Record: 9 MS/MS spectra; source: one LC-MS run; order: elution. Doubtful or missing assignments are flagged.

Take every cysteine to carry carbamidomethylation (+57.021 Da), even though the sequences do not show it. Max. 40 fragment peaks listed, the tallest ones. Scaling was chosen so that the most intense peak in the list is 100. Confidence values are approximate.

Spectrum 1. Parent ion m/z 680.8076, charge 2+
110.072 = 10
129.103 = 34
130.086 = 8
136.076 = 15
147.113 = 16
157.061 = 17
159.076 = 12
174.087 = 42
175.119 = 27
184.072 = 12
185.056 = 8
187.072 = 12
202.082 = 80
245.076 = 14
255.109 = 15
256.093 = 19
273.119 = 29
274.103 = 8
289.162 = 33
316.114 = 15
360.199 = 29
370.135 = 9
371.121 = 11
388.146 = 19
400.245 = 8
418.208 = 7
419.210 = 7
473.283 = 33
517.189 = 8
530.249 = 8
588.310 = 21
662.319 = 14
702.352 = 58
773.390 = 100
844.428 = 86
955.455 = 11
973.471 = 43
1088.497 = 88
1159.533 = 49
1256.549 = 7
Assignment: no peptide assigned

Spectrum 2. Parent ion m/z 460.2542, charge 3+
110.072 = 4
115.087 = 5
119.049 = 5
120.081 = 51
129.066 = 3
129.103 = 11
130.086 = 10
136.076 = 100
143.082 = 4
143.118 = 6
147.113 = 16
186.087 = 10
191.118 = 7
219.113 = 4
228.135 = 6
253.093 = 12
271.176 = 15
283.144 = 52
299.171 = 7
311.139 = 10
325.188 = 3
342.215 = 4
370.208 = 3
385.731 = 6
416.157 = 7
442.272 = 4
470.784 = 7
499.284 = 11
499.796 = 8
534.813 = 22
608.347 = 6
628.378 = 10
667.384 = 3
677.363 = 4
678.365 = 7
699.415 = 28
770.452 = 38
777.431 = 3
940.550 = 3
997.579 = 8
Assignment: YFAGGLAAERPVK (99%)
Mass error: +0.2 ppm
Matched intensity: 82%
Order taken from the database: E9-V12
Peak annotations:
110.072 = 4 = unassigned
115.087 = 5 = AA-CO internal
119.049 = 5 = unassigned
120.081 = 51 = Imm-F
129.066 = 3 = AG internal
129.103 = 11 = y1-H2O
130.086 = 10 = y1-NH3
136.076 = 100 = Imm-Y
143.082 = 4 = AA internal
143.118 = 6 = unassigned
147.113 = 16 = y1
186.087 = 10 = AGG internal
191.118 = 7 = FA-CO internal
219.113 = 4 = FA internal
228.135 = 6 = GGL internal
253.093 = 12 = unassigned
271.176 = 15 = unassigned
283.144 = 52 = a2
299.171 = 7 = AGGL internal
311.139 = 10 = b2
325.188 = 3 = unassigned
342.215 = 4 = unassigned
370.208 = 3 = unassigned
385.731 = 6 = y7++
416.157 = 7 = unassigned
442.272 = 4 = y8++
470.784 = 7 = y9++
499.284 = 11 = unassigned
499.796 = 8 = unassigned
534.813 = 22 = y11++
608.347 = 6 = y12++
628.378 = 10 = y5
667.384 = 3 = unassigned
677.363 = 4 = unassigned
678.365 = 7 = unassigned
699.415 = 28 = y6
770.452 = 38 = y7
777.431 = 3 = unassigned
940.550 = 3 = y9
997.579 = 8 = y10

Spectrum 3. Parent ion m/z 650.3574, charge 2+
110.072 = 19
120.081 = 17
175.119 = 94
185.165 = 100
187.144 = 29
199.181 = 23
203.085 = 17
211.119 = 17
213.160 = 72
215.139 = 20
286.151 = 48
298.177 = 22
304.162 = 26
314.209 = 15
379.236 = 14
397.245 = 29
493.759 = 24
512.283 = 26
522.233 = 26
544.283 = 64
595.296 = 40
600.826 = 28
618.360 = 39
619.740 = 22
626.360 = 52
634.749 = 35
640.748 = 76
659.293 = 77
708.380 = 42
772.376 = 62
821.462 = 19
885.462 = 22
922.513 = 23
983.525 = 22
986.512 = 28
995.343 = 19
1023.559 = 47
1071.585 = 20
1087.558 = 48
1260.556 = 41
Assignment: VLTTLLHEM[Oxidation]AR (99%)
Mass error: -1.1 ppm
Matched intensity: 68%
Order taken from the database: E8-A10
Peak annotations:
110.072 = 19 = Imm-H
120.081 = 17 = unassigned
175.119 = 94 = y1
185.165 = 100 = a2
187.144 = 29 = LT-CO internal
199.181 = 23 = unassigned
203.085 = 17 = unassigned
211.119 = 17 = unassigned
213.160 = 72 = b2
215.139 = 20 = LT internal
286.151 = 48 = unassigned
298.177 = 22 = unassigned
304.162 = 26 = unassigned
314.209 = 15 = b3
379.236 = 14 = unassigned
397.245 = 29 = b4-H2O
493.759 = 24 = y8++
512.283 = 26 = y9-CH4SO++
522.233 = 26 = y4
544.283 = 64 = y9++
595.296 = 40 = y5-CH4SO
600.826 = 28 = y10++
618.360 = 39 = precursor-CH4SO++
619.740 = 22 = unassigned
626.360 = 52 = unassigned
634.749 = 35 = unassigned
640.748 = 76 = unassigned
659.293 = 77 = y5
708.380 = 42 = y6-CH4SO
772.376 = 62 = y6
821.462 = 19 = y7-CH4SO
885.462 = 22 = y7
922.513 = 23 = y8-CH4SO
983.525 = 22 = unassigned
986.512 = 28 = y8
995.343 = 19 = unassigned
1023.559 = 47 = y9-CH4SO
1071.585 = 20 = unassigned
1087.558 = 48 = y9
1260.556 = 41 = unassigned

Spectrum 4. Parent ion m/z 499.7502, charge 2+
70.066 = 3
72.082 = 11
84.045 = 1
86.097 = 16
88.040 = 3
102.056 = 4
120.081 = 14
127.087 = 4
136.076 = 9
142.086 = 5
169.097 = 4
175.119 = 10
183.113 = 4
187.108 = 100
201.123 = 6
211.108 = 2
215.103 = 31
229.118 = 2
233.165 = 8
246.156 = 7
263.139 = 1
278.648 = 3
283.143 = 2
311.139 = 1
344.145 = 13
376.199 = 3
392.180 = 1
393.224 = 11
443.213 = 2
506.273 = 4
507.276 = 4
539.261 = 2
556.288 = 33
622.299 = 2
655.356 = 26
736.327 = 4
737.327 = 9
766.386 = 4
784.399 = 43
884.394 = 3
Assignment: none found

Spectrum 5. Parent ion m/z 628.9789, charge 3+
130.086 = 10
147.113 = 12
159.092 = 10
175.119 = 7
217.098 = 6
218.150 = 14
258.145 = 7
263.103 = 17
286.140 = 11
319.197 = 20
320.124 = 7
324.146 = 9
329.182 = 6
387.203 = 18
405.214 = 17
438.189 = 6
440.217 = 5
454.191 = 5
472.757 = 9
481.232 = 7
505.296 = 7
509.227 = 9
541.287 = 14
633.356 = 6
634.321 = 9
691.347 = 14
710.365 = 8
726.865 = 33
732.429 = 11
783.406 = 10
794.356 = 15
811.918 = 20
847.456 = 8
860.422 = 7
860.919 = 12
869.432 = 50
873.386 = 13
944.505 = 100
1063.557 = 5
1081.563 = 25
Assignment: FDGLANWHPDVQSVTAK (99%)
Mass error: -0.9 ppm
Matched intensity: 81%
Order taken from the database: S13-V14
Peak annotations:
130.086 = 10 = y1-NH3
147.113 = 12 = y1
159.092 = 10 = Imm-W
175.119 = 7 = unassigned
217.098 = 6 = unassigned
218.150 = 14 = y2
258.145 = 7 = unassigned
263.103 = 17 = b2
286.140 = 11 = DGL internal
319.197 = 20 = y3
320.124 = 7 = b3
324.146 = 9 = WH internal
329.182 = 6 = unassigned
387.203 = 18 = unassigned
405.214 = 17 = unassigned
438.189 = 6 = NWH internal
440.217 = 5 = PDVQ internal
454.191 = 5 = unassigned
472.757 = 9 = y9++
481.232 = 7 = unassigned
505.296 = 7 = y5
509.227 = 9 = ANWH internal
541.287 = 14 = y10++
633.356 = 6 = y6
634.321 = 9 = y11++
691.347 = 14 = y12++
710.365 = 8 = unassigned
726.865 = 33 = y13++
732.429 = 11 = y7
783.406 = 10 = y14++
794.356 = 15 = unassigned
811.918 = 20 = y15++
847.456 = 8 = y8
860.422 = 7 = y16-H2O++
860.919 = 12 = y16-H2O++ iso1
869.432 = 50 = y16++
873.386 = 13 = unassigned
944.505 = 100 = y9
1063.557 = 5 = y10-H2O
1081.563 = 25 = y10

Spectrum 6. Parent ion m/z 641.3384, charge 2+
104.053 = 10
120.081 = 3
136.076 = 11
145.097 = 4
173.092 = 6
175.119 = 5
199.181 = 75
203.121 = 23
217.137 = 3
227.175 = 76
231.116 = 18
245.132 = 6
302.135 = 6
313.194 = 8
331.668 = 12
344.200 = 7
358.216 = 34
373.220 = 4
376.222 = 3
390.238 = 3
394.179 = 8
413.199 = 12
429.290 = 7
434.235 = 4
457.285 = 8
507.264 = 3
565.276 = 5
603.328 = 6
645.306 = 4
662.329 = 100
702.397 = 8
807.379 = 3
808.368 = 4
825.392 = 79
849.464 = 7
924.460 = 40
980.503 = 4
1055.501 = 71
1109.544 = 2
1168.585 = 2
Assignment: LIMVYPMTTGR (99%)
Mass error: +0.1 ppm
Matched intensity: 91%
Order taken from the database: T8-G10
Peak annotations:
104.053 = 10 = Imm-M
120.081 = 3 = unassigned
136.076 = 11 = Imm-Y
145.097 = 4 = unassigned
173.092 = 6 = unassigned
175.119 = 5 = y1
199.181 = 75 = a2
203.121 = 23 = MV-CO internal
217.137 = 3 = IM-CO internal
227.175 = 76 = b2
231.116 = 18 = MV internal
245.132 = 6 = IM internal
302.135 = 6 = unassigned
313.194 = 8 = unassigned
331.668 = 12 = y6++
344.200 = 7 = IMV internal
358.216 = 34 = b3
373.220 = 4 = unassigned
376.222 = 3 = unassigned
390.238 = 3 = unassigned
394.179 = 8 = MVY internal
413.199 = 12 = y7++
429.290 = 7 = a4
434.235 = 4 = y4
457.285 = 8 = b4
507.264 = 3 = IMVY internal
565.276 = 5 = y5
603.328 = 6 = unassigned
645.306 = 4 = y6-NH3
662.329 = 100 = y6
702.397 = 8 = unassigned
807.379 = 3 = y7-H2O
808.368 = 4 = y7-NH3
825.392 = 79 = y7
849.464 = 7 = unassigned
924.460 = 40 = y8
980.503 = 4 = unassigned
1055.501 = 71 = y9
1109.544 = 2 = unassigned
1168.585 = 2 = y10

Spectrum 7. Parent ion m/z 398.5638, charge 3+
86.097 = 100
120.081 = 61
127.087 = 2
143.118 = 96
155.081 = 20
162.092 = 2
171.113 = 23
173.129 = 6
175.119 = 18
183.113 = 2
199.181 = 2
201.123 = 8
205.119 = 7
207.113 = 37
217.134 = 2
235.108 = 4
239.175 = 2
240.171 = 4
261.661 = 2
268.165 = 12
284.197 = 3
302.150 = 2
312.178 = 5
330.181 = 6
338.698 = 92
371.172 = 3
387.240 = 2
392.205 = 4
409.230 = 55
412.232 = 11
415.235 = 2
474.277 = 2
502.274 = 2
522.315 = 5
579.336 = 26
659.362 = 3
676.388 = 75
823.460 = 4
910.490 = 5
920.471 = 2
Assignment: GLLSFPGLPHR (99%)
Mass error: -1.8 ppm
Matched intensity: 97%
Order taken from the database: G1-L2
Peak annotations:
86.097 = 100 = Imm-L/I
120.081 = 61 = Imm-F
127.087 = 2 = PG-CO internal
143.118 = 96 = a2
155.081 = 20 = PG internal
162.092 = 2 = unassigned
171.113 = 23 = b2
173.129 = 6 = LS-CO internal
175.119 = 18 = y1
183.113 = 2 = LS-H2O internal
199.181 = 2 = unassigned
201.123 = 8 = LS internal
205.119 = 7 = y3++
207.113 = 37 = SF-CO internal
217.134 = 2 = unassigned
235.108 = 4 = SF internal
239.175 = 2 = unassigned
240.171 = 4 = unassigned
261.661 = 2 = y4++
268.165 = 12 = PGL internal
284.197 = 3 = b3
302.150 = 2 = FPG internal
312.178 = 5 = y2
330.181 = 6 = y6-NH3++
338.698 = 92 = y6++
371.172 = 3 = unassigned
387.240 = 2 = unassigned
392.205 = 4 = y3-NH3
409.230 = 55 = y3
412.232 = 11 = y7++
415.235 = 2 = FPGL internal
474.277 = 2 = unassigned
502.274 = 2 = PGLPH internal
522.315 = 5 = y4
579.336 = 26 = y5
659.362 = 3 = y6-NH3
676.388 = 75 = y6
823.460 = 4 = y7
910.490 = 5 = y8
920.471 = 2 = unassigned

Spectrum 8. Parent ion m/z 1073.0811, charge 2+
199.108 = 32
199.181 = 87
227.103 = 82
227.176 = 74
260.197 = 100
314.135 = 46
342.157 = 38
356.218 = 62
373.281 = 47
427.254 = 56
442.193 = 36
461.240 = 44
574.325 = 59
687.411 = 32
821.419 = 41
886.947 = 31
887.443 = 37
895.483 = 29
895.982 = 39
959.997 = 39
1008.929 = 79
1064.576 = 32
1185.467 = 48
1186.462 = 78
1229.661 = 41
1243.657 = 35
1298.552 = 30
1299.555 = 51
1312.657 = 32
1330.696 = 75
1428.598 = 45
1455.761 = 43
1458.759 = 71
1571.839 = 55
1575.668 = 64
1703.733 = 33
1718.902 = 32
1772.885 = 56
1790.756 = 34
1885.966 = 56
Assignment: IIEAFLQSGNRPEWMILK (99%)
Mass error: +1.1 ppm
Matched intensity: 69%
Order taken from the database: G9-R11, P12-E13, L17-K18
Peak annotations:
199.108 = 32 = PE-CO internal
199.181 = 87 = a2
227.103 = 82 = PE internal
227.176 = 74 = b2
260.197 = 100 = y2
314.135 = 46 = unassigned
342.157 = 38 = unassigned
356.218 = 62 = b3
373.281 = 47 = y3
427.254 = 56 = b4
442.193 = 36 = unassigned
461.240 = 44 = IEAF internal
574.325 = 59 = b5
687.411 = 32 = b6
821.419 = 41 = b14++
886.947 = 31 = b15++
887.443 = 37 = b15++ iso1
895.483 = 29 = y15++
895.982 = 39 = y15++ iso1
959.997 = 39 = y16++
1008.929 = 79 = unassigned
1064.576 = 32 = precursor-NH3++
1185.467 = 48 = unassigned
1186.462 = 78 = unassigned
1229.661 = 41 = b11
1243.657 = 35 = y10
1298.552 = 30 = unassigned
1299.555 = 51 = unassigned
1312.657 = 32 = unassigned
1330.696 = 75 = y11
1428.598 = 45 = unassigned
1455.761 = 43 = b13
1458.759 = 71 = y12
1571.839 = 55 = y13
1575.668 = 64 = unassigned
1703.733 = 33 = unassigned
1718.902 = 32 = y14
1772.885 = 56 = b15
1790.756 = 34 = unassigned
1885.966 = 56 = b16

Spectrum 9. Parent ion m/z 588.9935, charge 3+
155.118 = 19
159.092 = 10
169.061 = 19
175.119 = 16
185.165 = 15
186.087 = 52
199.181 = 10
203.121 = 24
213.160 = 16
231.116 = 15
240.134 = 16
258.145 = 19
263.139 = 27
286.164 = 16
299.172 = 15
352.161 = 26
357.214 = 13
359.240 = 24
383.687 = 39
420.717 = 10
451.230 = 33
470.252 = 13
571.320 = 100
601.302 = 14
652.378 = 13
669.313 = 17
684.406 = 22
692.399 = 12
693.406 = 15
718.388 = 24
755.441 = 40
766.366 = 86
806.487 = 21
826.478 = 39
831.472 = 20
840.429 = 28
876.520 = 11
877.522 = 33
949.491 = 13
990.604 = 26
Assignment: VMADIAPAAVAALPDALR (99%)
Mass error: -1.0 ppm
Matched intensity: 36%
Order taken from the database: V1-M2, A3-A6, P7-A9, P14-D15, A16-L17
Peak annotations:
155.118 = 19 = unassigned
159.092 = 10 = unassigned
169.061 = 19 = unassigned
175.119 = 16 = y1
185.165 = 15 = unassigned
186.087 = 52 = unassigned
199.181 = 10 = unassigned
203.121 = 24 = a2
213.160 = 16 = unassigned
231.116 = 15 = b2
240.134 = 16 = APA internal
258.145 = 19 = unassigned
263.139 = 27 = unassigned
286.164 = 16 = y5++
299.172 = 15 = unassigned
352.161 = 26 = unassigned
357.214 = 13 = unassigned
359.240 = 24 = y3
383.687 = 39 = unassigned
420.717 = 10 = unassigned
451.230 = 33 = unassigned
470.252 = 13 = unassigned
571.320 = 100 = y5
601.302 = 14 = b6
652.378 = 13 = unassigned
669.313 = 17 = unassigned
684.406 = 22 = y6
692.399 = 12 = unassigned
693.406 = 15 = unassigned
718.388 = 24 = unassigned
755.441 = 40 = y7
766.366 = 86 = unassigned
806.487 = 21 = unassigned
826.478 = 39 = y8
831.472 = 20 = unassigned
840.429 = 28 = b9
876.520 = 11 = unassigned
877.522 = 33 = unassigned
949.491 = 13 = unassigned
990.604 = 26 = unassigned

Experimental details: The biological source of the sample is Methylocystis hydrogenophila. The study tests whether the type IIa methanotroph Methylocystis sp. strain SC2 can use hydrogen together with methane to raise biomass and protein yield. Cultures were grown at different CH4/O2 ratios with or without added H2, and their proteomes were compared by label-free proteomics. Experimental condition: strain: SC2; material: cells. Digest: trypsin. Instrument | Q Exactive.